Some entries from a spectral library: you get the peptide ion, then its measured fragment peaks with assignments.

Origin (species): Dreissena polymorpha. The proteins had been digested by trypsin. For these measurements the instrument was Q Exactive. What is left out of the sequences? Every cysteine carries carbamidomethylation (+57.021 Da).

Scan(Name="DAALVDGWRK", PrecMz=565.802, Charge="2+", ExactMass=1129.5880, MZ=np.array([84.045,84.081,86.097,101.072,110.072,120.081,127.087,129.102,130.087,136.076,147.112,157.133,159.077,169.061,173.128,185.092,185.128,186.087,187.071,213.087,213.296,215.139,218.150,231.096,240.170,243.135,258.108,371.192,418.218,437.251,516.314,533.245,546.314,584.377,632.311,661.340,760.408,873.496,944.536,946.532]), height=np.array([7.9,20.9,68.5,7.5,9.2,17.2,7.2,27.5,9.9,10.1,13.8,12.5,31.0,11.6,18.1,7.2,10.2,15.9,77.0,16.9,7.5,19.4,11.4,10.7,10.1,9.3,100.0,19.2,11.9,8.1,8.5,11.5,52.1,12.2,9.6,54.9,59.5,29.7,12.5,12.1]), annotation=["","immonium K-NH3","immonium L/I","","","","","y1-H2O+","y1-NH3+","","y1+","int AL-CO","a2+","b2-H2O+","","","int AL","","b2+","","","","","","","","b3+","b4+","","y7++","","","y4+","","","y5+","y6+","y7+","y8+",""])
Confidence: almost certain